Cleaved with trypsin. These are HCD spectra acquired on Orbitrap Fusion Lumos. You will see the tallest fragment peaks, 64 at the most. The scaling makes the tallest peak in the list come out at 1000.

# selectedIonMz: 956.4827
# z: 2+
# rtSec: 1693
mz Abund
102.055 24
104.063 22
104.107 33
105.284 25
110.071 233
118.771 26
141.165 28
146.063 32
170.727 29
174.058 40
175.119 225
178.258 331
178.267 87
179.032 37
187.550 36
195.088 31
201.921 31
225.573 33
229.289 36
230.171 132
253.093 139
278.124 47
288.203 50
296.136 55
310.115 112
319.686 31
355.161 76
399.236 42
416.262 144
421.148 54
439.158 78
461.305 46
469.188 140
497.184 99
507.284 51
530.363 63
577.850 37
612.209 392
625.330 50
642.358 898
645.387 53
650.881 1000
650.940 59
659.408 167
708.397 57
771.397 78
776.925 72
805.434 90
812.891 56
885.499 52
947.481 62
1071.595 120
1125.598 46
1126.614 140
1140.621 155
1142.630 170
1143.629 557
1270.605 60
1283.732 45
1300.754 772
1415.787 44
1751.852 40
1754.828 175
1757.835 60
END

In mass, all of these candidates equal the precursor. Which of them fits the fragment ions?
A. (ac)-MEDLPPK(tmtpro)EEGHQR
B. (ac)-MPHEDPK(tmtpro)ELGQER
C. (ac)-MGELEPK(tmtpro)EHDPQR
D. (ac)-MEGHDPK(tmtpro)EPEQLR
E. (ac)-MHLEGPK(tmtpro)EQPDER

Option D.

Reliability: 99%
Fragment annotation: {"Imm-E": 102.055, "Imm-H": 110.071, "a1": 146.063, "b1": 174.058, "y1": 175.119, "internal GH": 195.088, "internal HD": 253.093, "y2": 288.203, "internal GHD": 310.115, "internal PEQ": 355.161, "y3-NH3": 399.236, "y3": 416.262, "internal EGHD": 439.158, "a4": 469.188, "b4": 497.184, "internal PK(tmtpro)": 530.363, "b5": 612.209, "y5-NH3": 625.330, "y5": 642.358, "internal DPK(tmtpro)": 645.387, "y8++": 650.881, "internal PK(tmtpro)E": 659.408, "y9++": 708.397, "y6": 771.397, "y10++": 776.925, "y11++": 805.434, "b11++": 812.891, "internal PK(tmtpro)EPE": 885.499, "p-H2O++": 947.481, "b8": 1270.605, "y8-NH3": 1283.732, "y8": 1300.754, "y9": 1415.787}